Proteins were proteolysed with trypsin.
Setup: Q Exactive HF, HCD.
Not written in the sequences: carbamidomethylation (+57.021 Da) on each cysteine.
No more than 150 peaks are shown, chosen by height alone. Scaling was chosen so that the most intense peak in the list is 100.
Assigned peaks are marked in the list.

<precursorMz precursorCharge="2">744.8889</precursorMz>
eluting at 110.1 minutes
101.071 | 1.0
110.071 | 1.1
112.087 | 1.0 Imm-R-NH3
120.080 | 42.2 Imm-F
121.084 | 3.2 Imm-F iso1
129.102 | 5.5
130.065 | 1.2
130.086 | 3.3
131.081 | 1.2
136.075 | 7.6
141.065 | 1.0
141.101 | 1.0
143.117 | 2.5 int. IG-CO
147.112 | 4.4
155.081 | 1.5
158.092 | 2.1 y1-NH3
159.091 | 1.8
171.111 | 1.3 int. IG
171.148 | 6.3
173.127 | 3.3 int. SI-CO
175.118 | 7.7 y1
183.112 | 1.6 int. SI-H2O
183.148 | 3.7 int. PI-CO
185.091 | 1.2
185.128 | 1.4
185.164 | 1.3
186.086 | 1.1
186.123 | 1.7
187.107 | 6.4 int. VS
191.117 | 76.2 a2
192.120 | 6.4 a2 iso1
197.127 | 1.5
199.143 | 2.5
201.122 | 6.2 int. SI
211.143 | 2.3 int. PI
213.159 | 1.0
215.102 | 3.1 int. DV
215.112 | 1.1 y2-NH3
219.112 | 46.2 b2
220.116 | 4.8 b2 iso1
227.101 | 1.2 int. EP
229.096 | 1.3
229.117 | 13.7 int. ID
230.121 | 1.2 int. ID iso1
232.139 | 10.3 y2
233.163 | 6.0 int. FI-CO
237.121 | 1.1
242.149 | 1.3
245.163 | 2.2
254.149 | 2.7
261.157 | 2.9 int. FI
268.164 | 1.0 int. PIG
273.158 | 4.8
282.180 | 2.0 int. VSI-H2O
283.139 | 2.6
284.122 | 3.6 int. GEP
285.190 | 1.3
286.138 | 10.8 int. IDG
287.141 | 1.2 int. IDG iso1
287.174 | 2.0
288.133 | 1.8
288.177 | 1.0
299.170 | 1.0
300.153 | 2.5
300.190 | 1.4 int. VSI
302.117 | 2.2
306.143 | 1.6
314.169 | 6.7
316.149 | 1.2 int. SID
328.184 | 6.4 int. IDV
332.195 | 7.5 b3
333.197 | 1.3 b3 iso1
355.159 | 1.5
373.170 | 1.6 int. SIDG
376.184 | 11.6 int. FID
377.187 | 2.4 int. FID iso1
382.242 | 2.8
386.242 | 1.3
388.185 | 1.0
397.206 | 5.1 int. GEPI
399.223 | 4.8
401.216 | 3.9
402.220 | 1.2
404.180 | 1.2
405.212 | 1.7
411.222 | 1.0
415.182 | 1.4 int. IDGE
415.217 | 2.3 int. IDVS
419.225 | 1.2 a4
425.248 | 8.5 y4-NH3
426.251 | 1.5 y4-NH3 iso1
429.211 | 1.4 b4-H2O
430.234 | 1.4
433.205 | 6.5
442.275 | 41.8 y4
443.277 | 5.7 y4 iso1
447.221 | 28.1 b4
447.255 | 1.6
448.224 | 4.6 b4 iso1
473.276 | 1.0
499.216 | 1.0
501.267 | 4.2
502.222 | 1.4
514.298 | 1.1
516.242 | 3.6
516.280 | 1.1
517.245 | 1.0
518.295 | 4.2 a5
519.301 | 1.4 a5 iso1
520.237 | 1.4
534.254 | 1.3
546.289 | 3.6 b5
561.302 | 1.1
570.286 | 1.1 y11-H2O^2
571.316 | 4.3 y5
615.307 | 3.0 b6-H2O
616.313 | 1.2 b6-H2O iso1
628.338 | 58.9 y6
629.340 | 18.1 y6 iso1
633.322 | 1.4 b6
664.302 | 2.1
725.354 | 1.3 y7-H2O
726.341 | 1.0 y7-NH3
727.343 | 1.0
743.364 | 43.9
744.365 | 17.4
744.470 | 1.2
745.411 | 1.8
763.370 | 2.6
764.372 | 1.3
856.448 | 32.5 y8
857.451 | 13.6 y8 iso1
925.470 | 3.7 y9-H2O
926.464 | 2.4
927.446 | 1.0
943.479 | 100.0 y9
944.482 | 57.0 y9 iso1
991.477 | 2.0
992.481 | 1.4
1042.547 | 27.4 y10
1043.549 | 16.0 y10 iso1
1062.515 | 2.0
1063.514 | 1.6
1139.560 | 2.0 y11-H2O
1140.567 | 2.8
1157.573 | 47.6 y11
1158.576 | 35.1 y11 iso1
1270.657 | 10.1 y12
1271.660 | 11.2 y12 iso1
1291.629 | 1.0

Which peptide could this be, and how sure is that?
AFIDVSIDGEPIGR, 99%

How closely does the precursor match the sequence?
Calculated m/z 744.8883 implies an error of +0.8 ppm.